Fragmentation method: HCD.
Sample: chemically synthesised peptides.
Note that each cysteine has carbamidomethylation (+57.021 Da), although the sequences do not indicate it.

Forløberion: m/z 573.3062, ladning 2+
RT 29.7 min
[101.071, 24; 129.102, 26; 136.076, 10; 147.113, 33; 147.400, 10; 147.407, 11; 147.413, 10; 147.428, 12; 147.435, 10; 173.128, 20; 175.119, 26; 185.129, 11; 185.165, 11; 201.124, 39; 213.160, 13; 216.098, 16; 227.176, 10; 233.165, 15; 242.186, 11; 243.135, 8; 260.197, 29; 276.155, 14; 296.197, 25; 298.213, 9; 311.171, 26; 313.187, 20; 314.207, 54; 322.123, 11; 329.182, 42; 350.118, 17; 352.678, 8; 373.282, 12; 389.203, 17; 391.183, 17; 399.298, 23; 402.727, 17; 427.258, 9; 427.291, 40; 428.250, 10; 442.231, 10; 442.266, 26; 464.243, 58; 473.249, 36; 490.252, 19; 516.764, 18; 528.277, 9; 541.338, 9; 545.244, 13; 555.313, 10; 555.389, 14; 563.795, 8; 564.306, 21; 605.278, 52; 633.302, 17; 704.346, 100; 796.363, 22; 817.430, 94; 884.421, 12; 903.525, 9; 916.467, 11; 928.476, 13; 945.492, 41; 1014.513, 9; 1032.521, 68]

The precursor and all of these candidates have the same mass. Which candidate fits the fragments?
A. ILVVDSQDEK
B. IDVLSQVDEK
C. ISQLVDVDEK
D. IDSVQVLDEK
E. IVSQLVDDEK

ISQLVDVDEK, labeled C. Matched b and y ions stand at 6 for A, 6 for B, 16 for C, 5 for D and 9 for E.

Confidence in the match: 99%
Ions assigned:
147.113,y1
276.155,y2
391.183,y3
490.252,y4
605.278,y5
704.346,y6
352.678,y6(2+)
817.430,y7
945.492,y8
473.249,y8(2+)
1032.521,y9
516.764,y9(2+)
201.124,b2
329.182,b3
442.266,b4
541.338,b5
129.102,y1-18
464.243,y8-18(2+)
1014.513,y9-18
311.171,b3-18
173.128,a2
564.306,p-18(2+)
185.165,int LV-28
213.160,int LV
216.098,int SQ
427.258,int LVDV
428.250,int SQLV
101.071,immonium Q